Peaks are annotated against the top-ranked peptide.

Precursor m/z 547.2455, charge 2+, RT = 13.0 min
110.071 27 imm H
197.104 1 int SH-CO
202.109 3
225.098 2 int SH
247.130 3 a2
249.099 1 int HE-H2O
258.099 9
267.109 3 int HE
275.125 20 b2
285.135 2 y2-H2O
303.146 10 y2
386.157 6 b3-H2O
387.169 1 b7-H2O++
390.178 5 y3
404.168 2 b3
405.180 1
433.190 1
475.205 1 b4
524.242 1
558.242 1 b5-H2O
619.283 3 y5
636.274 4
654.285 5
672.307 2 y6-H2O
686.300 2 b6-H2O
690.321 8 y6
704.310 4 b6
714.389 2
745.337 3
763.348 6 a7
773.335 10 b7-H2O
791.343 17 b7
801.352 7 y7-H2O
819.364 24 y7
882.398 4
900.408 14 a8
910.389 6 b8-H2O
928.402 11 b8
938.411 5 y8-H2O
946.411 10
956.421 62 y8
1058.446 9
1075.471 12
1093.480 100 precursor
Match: HHEATQSHF - 99%
Modified residues: none | Elemental formula: C47H64N16O15 | Calculated mass: 1092.4737 Da | Precursor mass error: +2.5 ppm | Share of listed intensity explained: 85% | Protein: Zinc finger protein with KRAB and SCAN domains 1 (ZKSCAN1, P17029) | Residues: 172-180 | Observed mass: 1092.476 Da | Residues whose order the peaks leave open: T5-Q6

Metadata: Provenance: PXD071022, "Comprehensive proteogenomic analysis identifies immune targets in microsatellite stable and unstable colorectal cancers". organism=Homo sapiens. Sample conditions: material: primary tumor tissue (colon); clinical group: colorectal adenocarcinoma; extract: HLA class I peptides (W6/32 immunoprecipitation). A protease was not used on the sample before the peptides were measured. Tandem mass spectra were obtained on Orbitrap Ascend.